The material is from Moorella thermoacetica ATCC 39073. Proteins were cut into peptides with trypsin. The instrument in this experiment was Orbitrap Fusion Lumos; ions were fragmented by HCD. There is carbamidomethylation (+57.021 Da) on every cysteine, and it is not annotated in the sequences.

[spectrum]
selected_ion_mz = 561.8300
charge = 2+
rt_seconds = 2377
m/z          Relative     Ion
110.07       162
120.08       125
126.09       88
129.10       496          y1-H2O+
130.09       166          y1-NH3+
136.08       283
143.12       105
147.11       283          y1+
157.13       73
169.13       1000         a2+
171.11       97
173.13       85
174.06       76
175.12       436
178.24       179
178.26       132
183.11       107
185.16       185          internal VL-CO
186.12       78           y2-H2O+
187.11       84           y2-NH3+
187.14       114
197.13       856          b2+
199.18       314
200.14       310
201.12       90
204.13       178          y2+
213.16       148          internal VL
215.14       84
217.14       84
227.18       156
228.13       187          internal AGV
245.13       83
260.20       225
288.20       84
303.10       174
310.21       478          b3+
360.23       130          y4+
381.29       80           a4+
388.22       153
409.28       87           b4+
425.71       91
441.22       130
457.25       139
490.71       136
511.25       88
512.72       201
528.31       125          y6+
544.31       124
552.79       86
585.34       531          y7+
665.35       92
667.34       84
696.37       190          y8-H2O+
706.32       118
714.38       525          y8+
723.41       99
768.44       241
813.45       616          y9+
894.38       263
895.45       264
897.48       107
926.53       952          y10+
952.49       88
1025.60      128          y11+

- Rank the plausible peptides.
  PVLVEGPAGVGK, high, 99%

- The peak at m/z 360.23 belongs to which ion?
  The peak at m/z 360.23 is y4+: the last 4 residues (GVGK), charge 1+.

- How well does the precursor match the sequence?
  Theoretical m/z 561.8295; mass error +0.9 ppm.

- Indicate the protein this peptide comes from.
  ATPase associated with various cellular activities, AAA_5 (Moth_1584, Q2RI49), residues 37 to 48 (other genes whose proteins hold it: 3).

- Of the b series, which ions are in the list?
  b2, b3 and b4.